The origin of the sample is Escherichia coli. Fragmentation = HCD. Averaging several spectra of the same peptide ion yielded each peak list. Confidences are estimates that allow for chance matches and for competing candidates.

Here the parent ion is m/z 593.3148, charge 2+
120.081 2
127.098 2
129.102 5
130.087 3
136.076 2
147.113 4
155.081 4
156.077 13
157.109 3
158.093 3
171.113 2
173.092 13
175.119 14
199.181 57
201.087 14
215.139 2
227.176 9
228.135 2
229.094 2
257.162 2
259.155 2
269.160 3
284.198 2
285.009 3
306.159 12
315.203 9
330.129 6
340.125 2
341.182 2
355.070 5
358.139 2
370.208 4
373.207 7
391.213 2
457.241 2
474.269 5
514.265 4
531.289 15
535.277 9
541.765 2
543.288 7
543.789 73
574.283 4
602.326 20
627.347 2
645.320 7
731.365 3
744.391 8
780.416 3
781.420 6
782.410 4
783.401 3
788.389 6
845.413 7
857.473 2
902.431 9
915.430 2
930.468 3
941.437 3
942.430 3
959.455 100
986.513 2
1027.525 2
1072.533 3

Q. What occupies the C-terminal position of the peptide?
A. R = arginine.

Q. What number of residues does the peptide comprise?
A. 13 residues.

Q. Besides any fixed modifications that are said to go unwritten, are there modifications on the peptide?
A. None to report.

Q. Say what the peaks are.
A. 155.08 is GP internal; 157.11 is y1-H2O; 158.09 is y1-NH3; 171.11 is IG internal; 173.09 is EA-CO internal; 175.12 is y1; 199.18 is a2; 201.09 is EA internal; 227.18 is b2; 228.14 is IGG internal; 229.09 is GGGG internal; 284.20 is b3; 457.24 is y4-NH3; 474.27 is y4; 514.27 is y5-NH3; 531.29 is y5; 602.33 is y6; 731.37 is y7; 788.39 is y8; 845.41 is y9; 902.43 is y10; 941.44 is y11-H2O; 942.43 is y11-NH3; 959.46 is y11; 1072.53 is y12

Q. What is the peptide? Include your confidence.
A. LIGGGGEAGPTTR
Match confidence: very strong

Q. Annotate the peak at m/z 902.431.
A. m/z 902.431 = y10; the last 10 residues (GGGEAGPTTR), charge 1+.